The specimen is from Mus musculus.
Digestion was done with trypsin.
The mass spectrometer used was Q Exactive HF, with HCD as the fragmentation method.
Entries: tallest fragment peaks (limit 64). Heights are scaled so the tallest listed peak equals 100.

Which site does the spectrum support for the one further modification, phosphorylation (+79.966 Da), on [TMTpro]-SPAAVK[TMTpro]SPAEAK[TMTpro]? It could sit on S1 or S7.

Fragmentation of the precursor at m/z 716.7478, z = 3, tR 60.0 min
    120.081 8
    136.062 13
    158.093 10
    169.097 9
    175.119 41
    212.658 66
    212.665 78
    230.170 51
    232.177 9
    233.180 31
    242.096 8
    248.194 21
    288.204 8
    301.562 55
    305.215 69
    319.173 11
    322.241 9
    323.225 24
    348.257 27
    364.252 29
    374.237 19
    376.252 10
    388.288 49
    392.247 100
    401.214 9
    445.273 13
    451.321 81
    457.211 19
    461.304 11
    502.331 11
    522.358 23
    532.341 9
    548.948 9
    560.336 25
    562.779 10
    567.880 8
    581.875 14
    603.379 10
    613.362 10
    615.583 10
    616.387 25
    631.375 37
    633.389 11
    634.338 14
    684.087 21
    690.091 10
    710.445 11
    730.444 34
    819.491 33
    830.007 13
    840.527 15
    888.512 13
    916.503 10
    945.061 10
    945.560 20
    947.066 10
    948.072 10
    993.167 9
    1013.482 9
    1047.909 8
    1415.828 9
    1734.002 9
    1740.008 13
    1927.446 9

Modified at S7: [TMTpro]-SPAAVK[TMTpro]S[Phospho]PAEAK[TMTpro]. The ions b1 at 392.247, b4 at 631.375 and b5 at 730.444 fit S7 and not S1.

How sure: 99%
Labelled peaks: 392.25 b1, 451.32 y1, 305.22 intact tag, 631.38 b4, 730.44 b5, 819.49 y5, 364.25 a1, 616.39 b7-H3PO4++, 560.34 b3, 522.36 y2, 684.09 p-H3PO4+++, 581.88 b6++, 888.51 y6-H3PO4, 830.01 y11-H3PO4++, 710.45 y8-H3PO4++, 633.39 y3-H2O, 461.30 a2, 603.38 a4, 613.36 b4-H2O, 532.34 a3